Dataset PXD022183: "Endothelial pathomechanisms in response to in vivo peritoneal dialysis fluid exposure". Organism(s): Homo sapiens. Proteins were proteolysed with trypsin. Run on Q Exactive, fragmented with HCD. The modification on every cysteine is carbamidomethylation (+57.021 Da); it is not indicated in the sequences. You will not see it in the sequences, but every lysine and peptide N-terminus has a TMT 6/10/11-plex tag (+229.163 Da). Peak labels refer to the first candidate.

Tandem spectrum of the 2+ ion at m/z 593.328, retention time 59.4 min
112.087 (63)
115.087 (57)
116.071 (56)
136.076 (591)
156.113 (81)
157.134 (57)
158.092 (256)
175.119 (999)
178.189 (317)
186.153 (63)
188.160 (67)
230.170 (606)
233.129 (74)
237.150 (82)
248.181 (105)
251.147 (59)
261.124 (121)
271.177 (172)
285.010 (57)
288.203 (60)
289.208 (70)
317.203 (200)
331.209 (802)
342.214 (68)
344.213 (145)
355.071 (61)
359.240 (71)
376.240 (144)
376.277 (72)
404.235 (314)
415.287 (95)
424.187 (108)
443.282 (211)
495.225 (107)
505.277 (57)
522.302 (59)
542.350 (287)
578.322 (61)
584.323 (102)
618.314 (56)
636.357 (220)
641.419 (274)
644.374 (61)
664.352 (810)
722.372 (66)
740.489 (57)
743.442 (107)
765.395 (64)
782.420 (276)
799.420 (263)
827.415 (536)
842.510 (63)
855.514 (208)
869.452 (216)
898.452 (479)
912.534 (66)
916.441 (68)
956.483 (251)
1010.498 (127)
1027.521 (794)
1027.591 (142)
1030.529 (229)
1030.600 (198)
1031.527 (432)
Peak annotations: y1 at 175.119; y2 at 288.203; y3 at 359.240; y4 at 522.302; y6 at 782.420; y7 at 869.452; b1 at 317.203; b2 at 404.235; b4 at 664.352; b5 at 827.415; b6 at 898.452; y1-NH3 at 158.092; y2-NH3 at 271.177; y3-NH3 at 342.214; y4-NH3 at 505.277; y6-NH3 at 765.395; a1 at 289.208; a2 at 376.240; a4 at 636.357; a5 at 799.420; p-H2O 2+ at 584.323; int PY-CO at 233.129; int PY at 261.124; int PYY at 424.187; int PYYA at 495.225; R-NH3 immonium at 112.087; Y immonium at 136.076; intact tag at 230.170
Proposed sequence: SSPYYALR (very high)
Intensity explained: 54%
Source protein: Cartilage acidic protein 1 (CRTAC1, Q9NQ79)
Residues: 101-108
Protein's organism: Homo sapiens